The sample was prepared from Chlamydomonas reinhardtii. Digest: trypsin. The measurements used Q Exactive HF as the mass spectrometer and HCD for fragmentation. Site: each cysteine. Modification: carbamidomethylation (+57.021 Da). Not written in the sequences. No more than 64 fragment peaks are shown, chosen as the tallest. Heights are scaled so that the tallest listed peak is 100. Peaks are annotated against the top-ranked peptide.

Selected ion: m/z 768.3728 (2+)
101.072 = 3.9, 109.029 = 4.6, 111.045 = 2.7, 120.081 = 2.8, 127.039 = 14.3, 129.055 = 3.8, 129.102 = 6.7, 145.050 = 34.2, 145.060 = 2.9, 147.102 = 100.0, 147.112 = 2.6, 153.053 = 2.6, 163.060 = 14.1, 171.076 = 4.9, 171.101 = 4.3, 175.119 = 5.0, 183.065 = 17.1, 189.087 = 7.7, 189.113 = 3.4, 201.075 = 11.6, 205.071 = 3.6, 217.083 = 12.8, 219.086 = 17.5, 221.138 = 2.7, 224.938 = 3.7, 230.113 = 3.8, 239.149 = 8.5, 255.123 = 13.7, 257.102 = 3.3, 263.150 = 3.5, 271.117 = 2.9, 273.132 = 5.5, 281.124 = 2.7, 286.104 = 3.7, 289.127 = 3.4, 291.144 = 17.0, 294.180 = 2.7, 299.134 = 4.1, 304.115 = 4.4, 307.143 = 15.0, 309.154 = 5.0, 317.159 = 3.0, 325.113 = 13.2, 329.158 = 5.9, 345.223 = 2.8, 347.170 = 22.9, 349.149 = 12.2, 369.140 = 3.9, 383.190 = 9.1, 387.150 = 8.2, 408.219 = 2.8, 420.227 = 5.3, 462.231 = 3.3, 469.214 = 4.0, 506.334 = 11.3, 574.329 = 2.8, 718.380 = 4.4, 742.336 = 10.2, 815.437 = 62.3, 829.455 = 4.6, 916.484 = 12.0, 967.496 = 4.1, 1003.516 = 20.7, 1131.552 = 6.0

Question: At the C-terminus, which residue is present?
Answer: Arginine, R.

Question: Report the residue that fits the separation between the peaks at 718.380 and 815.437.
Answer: The difference is 97.057, which corresponds to proline (P), residue mass 97.053.

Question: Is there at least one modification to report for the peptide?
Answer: No modifications to list.

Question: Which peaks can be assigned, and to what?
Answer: y1 at 175.119; y3 at 345.223; y6 at 574.329; y8 at 718.380; y9 at 815.437; y9(2+) at 408.219; y10 at 916.484; y11 at 1003.516; b2 at 217.083; b3 at 304.115; b3-H2O at 286.104; b4-H2O at 387.150; a2 at 189.087; internal-SAA at 230.113; Q immonium at 101.072

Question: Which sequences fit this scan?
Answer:
  SESTQSTPGSAASGIR (prob. 99%)

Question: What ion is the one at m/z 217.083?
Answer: That's b2 at m/z 217.083, in other words the first 2 residues (SE), charge 1+.